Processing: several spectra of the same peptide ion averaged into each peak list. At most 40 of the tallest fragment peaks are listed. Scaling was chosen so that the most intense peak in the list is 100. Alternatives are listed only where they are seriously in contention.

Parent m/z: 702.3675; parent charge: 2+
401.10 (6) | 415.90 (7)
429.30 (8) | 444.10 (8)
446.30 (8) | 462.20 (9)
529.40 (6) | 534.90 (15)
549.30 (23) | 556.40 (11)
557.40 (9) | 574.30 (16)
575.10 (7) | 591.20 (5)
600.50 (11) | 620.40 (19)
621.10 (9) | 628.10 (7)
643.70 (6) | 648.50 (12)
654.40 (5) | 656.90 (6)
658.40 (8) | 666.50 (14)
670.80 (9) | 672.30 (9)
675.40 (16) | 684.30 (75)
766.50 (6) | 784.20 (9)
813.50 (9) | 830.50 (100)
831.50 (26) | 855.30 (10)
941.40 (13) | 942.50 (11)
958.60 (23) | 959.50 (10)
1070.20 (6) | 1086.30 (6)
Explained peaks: 415.90 (y8^2), 429.30 (b4-NH3), 444.10 (y4-H2O), 446.30 (b4), 462.20 (y4), 549.30 (y5), 556.40 (b5-H2O), 574.30 (b5), 600.50 (y11^2), 620.40 (y6), 654.40 (b6-NH3), 766.50 (b7-H2O), 813.50 (y8-NH3), 830.50 (y8), 831.50 (y8 13C), 855.30 (b8), 941.40 (y9-NH3), 958.60 (y9), 959.50 (y9 13C)
Peptide: FGIQQPLASSNNK
Reliability: firm
Elemental formula: C61H98N18O20
Calculated monoisotopic mass: 1402.7205 Da
Intensity explained: 56%
Cleavages seen: 6 of 12
Source protein: Protein mlo1 (mlo1, O74871)
Position in protein: 174-186
Species: Schizosaccharomyces pombe

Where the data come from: The sample was sourced from Schizosaccharomyces pombe. MS2 fragmentation method: CID. The fragment scans are low resolution (about ±0.5 m/z).